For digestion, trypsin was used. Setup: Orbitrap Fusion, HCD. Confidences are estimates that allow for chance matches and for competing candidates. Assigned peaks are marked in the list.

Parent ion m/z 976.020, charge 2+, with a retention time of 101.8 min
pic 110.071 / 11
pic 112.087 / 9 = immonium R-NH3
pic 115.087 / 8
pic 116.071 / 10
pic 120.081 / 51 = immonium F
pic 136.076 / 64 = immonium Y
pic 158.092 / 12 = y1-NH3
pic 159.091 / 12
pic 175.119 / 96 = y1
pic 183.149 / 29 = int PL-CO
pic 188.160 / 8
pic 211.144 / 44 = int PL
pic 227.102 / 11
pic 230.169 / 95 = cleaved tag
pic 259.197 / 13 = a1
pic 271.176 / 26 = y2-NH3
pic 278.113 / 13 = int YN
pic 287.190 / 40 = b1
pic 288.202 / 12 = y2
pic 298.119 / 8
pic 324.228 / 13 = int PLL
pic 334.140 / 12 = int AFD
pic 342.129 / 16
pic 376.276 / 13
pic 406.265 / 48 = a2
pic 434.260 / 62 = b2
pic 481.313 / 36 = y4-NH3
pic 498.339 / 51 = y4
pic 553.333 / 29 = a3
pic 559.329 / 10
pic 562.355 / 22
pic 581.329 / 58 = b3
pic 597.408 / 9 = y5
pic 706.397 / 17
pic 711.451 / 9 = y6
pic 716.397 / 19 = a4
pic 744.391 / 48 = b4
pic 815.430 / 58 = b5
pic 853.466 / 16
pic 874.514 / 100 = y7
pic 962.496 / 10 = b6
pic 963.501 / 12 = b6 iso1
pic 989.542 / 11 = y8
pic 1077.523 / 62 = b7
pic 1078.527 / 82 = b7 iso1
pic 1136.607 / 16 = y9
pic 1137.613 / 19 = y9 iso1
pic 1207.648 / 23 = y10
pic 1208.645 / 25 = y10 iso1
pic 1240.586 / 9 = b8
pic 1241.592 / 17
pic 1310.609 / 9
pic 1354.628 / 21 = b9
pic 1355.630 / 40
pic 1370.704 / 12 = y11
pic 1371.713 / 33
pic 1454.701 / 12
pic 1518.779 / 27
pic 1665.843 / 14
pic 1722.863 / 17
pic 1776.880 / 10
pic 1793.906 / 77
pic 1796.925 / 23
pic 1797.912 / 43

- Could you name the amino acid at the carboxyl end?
  Arginine (R).

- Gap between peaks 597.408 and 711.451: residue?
  The residue matching the gap of 114.043 is asparagine (N), residue mass 114.043.

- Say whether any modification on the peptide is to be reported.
  Yes, it bears a TMT 6/10/11-plex tag on the N-terminus.

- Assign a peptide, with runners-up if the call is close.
  1. (tmt)-GFFYAFDYNVPLLR: 99%

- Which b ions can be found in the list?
  b1, b2, b3, b4, b5, b6, b7, b8 and b9.